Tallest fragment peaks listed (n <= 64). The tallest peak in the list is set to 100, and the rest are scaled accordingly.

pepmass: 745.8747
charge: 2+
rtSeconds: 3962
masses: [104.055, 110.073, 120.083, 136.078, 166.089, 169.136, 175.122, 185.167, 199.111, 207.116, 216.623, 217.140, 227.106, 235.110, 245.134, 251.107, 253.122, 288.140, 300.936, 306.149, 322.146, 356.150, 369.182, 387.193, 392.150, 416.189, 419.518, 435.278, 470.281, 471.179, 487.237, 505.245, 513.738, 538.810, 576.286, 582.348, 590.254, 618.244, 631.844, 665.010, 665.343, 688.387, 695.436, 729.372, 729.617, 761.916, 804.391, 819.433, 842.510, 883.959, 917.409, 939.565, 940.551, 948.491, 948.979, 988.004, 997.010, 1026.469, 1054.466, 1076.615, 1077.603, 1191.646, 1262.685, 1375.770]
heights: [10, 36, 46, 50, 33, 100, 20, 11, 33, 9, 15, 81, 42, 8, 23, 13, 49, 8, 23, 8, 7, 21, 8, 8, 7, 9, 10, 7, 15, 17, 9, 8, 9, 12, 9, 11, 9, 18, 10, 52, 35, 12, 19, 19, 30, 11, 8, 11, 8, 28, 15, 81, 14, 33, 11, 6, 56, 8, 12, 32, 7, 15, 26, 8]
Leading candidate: ASFAQALDISAYSF
Confidence: 95%
Other possibilities: none found
Monoisotopic mass: 1489.7089 Da
Share of listed intensity explained: 17%
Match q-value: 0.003
Precursor neutral mass: 1489.735 Da
Cleavage: one end was not made by the enzyme
Order not shown by the fragments: A1-F3, A4-Q5, L7-A11
Peak annotations: 120.083 [F immonium], 136.078 [Y immonium], 166.089 [y(1)], 235.110 [y(2)-H2O], 253.122 [y(2)], 288.140 [b(3)-H2O], 306.149 [b(3)], 416.189 [y(3)], 487.237 [b(5)-H2O], 505.245 [b(5)], 576.286 [b(6)]

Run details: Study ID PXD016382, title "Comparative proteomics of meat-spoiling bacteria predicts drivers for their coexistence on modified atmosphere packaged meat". Sample details: material: bacterial cells; medium: meat simulation medium; time: exponential growth phase. Enzymatic digestion was performed using trypsin. Mass spectrometer Q Exactive HF-X, fragmentation HCD.